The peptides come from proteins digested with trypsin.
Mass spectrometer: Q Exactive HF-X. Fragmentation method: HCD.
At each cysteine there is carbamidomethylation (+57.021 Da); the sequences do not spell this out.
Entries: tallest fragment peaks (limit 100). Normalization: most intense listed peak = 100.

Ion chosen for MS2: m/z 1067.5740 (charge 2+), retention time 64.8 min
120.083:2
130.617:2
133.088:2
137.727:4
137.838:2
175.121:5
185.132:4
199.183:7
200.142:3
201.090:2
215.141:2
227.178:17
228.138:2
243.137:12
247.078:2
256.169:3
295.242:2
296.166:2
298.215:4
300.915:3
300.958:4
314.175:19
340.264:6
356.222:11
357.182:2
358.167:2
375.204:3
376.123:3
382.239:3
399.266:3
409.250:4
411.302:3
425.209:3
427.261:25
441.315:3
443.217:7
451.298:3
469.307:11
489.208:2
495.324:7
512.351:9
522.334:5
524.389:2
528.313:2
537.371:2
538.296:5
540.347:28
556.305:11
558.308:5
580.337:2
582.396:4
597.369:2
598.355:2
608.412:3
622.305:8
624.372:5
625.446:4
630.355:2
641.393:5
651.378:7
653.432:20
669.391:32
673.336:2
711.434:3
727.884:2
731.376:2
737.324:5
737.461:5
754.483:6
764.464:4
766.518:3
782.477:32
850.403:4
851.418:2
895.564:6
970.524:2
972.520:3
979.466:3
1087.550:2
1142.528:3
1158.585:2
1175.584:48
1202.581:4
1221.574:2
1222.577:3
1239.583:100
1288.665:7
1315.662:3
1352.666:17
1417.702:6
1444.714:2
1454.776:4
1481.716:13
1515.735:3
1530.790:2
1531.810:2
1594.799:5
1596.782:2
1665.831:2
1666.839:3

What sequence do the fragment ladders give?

For precursor m/z 1067.5740 and charge 2+: neutral mass 2133.133 Da.

Stepping through the y ions from the C-terminus, beginning from water plus a proton (19.018):
y1 175.121: +156.103 = R
y(n) 622.305: +447.184 = an unassigned stretch
y(n) 979.466: +357.161 = an unassigned stretch
y(n) 1142.528: +163.062 = Y
y(n) 1239.583: +97.055 = P
y(n) 1352.666: +113.083 = L/I
y(n) 1481.716: +129.050 = E
y(n) 1594.799: +113.083 = L/I
y(n) 1665.831: +71.032 = A
Taking the last y ion from MH+ leaves 468.31 = an unassigned stretch

Stepping through the b ions from the N-terminus, beginning from a proton (1.007):
b2 227.178: +226.171 = a mass that would fit L/I + L/I
b3 340.264: +113.086 = L/I
b4 469.307: +129.043 = E
b5 540.347: +71.040 = A
b6 653.432: +113.085 = L/I
b7 782.477: +129.045 = E
b8 895.564: +113.087 = L/I

The steps fix (226.171 Da)LEALELPY(357.161 Da)(447.184 Da)R, where a mass stands for residues that they leave open. L is written for L/I.

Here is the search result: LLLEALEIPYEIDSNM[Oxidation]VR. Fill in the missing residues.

226.171: LL, 226.168 by calculation
357.161: EID, 357.154 by calculation
447.184: SNM[Oxidation]V, 447.179 by calculation
Total: 2133.103 Da calculated, 2133.133 Da from the precursor.

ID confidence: firm, 99%
Fragment annotation:
* 175.121 = y1
* 185.132 = AL internal
* 199.183 = a2
* 201.090 = EA internal
* 215.141 = LE-28 internal
* 227.178 = b2
* 243.137 = LE internal
* 296.166 = LEA-18 internal
* 314.175 = LEA internal
* 340.264 = b3
* 356.222 = LLE internal
* 358.167 = EID internal
* 427.261 = LLEA internal
* 441.315 = a4
* 443.217 = EALE internal
* 451.298 = b4-18
* 469.307 = b4
* 512.351 = a5
* 522.334 = b5-18
* 540.347 = b5
* 558.308 = y5-64
* 622.305 = y5
* 653.432 = b6
* 673.336 = y6-64
* 754.483 = a7
* 764.464 = b7-18
* 782.477 = b7
* 895.564 = b8
* 979.466 = y8
* 1142.528 = y9
* 1175.584 = y10-64
* 1221.574 = y10-18
* 1222.577 = y10-18+i
* 1239.583 = y10
* 1288.665 = y11-64
* 1352.666 = y11
* 1481.716 = y12
* 1530.790 = y13-64
* 1594.799 = y13
* 1665.831 = y14
* 1666.839 = y14+i